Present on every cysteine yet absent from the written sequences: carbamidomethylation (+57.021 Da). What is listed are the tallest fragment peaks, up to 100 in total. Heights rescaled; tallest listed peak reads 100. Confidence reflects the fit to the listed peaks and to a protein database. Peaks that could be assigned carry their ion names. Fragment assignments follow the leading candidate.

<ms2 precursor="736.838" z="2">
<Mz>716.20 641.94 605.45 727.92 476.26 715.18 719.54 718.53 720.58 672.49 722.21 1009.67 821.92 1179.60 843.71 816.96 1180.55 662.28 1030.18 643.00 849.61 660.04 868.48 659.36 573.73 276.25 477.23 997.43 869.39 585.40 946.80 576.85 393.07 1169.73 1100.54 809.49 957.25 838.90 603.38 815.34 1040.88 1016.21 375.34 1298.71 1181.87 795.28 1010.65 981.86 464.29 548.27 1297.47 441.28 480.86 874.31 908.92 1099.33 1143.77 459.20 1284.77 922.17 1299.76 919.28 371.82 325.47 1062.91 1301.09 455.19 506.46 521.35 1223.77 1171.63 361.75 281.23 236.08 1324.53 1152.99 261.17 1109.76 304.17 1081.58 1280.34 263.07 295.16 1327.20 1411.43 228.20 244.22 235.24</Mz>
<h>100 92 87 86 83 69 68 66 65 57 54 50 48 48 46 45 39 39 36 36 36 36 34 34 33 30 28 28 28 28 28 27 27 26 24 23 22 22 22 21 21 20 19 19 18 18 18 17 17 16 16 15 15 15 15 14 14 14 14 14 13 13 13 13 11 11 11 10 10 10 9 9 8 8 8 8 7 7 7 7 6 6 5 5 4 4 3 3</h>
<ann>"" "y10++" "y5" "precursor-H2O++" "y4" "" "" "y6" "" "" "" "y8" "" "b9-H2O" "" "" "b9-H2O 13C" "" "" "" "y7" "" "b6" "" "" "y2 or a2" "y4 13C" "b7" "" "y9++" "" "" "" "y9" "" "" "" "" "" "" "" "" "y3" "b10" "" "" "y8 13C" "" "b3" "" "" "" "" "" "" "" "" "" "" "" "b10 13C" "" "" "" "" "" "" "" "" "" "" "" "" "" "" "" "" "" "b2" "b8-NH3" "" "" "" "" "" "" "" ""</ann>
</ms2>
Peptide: [Carbamyl]-FLCCMLETVTR, 85%
Monoisotopic mass: 1471.6622 Da | Cleavages seen: 9 of 10

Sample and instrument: Species in the dataset: Homo sapiens and Mus musculus. Conditions of this sample: method: CID, ion trap MS/MS peak list (MaxQuant). The protease here was trypsin. Low-resolution MS/MS; allow 0.5 m/z on fragment masses.